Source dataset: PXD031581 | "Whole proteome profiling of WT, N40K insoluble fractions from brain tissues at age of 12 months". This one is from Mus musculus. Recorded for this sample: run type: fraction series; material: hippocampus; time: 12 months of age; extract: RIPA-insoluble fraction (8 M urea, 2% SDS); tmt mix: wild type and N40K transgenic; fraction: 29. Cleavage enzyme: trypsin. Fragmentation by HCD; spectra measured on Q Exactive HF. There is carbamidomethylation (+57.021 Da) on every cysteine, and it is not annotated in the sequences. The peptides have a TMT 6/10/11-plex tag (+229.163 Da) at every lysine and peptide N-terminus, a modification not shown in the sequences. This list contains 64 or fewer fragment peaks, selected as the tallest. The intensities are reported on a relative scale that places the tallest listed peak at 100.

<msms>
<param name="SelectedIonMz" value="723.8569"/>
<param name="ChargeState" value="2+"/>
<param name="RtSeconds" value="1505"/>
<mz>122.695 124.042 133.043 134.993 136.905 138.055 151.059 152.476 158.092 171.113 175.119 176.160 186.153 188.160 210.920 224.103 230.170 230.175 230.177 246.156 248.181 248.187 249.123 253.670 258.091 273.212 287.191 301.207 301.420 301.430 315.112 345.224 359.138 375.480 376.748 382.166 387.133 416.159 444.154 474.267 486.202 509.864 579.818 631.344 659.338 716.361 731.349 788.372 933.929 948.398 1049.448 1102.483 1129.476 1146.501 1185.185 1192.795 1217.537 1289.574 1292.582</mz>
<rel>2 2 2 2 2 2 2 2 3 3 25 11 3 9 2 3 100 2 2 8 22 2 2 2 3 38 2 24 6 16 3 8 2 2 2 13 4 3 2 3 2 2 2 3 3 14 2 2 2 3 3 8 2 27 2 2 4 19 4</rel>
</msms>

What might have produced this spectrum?
APTCGPCEVAR
Posterior probability: 0.99
Also possible: none found

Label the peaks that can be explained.
175.119 = y1 | 246.156 = y2 | 345.224 = y3 | 474.267 = y4 | 731.349 = y6 | 788.372 = y7 | 948.398 = y8 | 1049.448 = y9 | 1146.501 = y10 | 301.207 = b1 | 659.338 = b4 | 716.361 = b5 | 1102.483 = b8 | 158.092 = y1-NH3 | 1129.476 = y10-NH3 | 273.212 = a1 | 631.344 = a4 | 315.112 = CGP internal | 359.138 = PTC internal | 387.133 = PCE internal | 416.159 = PTCG internal | 444.154 = GPCE internal | 486.202 = PCEV internal | 133.043 = immonium C(cam) | 230.170 = cleaved tag

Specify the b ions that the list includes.
b1, b4, b5 and b8.

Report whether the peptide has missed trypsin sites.
Count: 0.